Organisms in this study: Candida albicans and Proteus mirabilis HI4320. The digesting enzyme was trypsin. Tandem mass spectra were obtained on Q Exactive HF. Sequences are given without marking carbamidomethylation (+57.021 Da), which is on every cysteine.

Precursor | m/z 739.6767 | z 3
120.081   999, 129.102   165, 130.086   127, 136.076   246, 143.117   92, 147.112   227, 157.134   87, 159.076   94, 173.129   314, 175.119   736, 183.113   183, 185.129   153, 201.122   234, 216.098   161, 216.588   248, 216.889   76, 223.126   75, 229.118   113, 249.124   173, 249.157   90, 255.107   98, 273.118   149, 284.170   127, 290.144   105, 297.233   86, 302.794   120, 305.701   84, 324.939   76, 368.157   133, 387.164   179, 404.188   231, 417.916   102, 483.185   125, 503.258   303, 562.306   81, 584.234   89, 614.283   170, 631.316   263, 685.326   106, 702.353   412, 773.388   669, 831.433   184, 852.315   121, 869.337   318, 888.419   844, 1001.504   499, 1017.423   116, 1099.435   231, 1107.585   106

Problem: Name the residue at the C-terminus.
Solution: Arginine (R).

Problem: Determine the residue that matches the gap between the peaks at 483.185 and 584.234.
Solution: Observed difference: 101.049. Matching residue: threonine (T). Residue mass: 101.048.

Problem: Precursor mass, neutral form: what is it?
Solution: 2216.008 Da, calculated as (m/z − 1.00728) × 3.

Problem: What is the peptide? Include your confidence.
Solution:
- TEHDTNNGFTVLDAAQVNDR (0.99)

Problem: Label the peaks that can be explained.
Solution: 120.081 [imm(F)], 888.419 [y8], 175.119 [y1], 773.388 [y7], 1001.504 [y9], 702.353 [y6], 869.337 [b8], 173.129 [internal TV-CO], 503.258 [y4], 631.316 [y5], 201.122 [internal TV], 1099.435 [b10-H2O], 404.188 [y3], 183.113 [internal TV-H2O], 387.164 [y3-NH3], 249.124 [internal FT], 614.283 [y5-NH3], 216.098 [internal TN], 273.118 [y2-NH3], 368.157 [b3], 483.185 [b4], 852.315 [b8-NH3], 229.118 [internal LD], 685.326 [y6-NH3], 290.144 [y2], 584.234 [b5]

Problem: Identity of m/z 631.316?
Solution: m/z 631.316 corresponds to y5, i.e. the last 5 residues (QVNDR), charge 1+.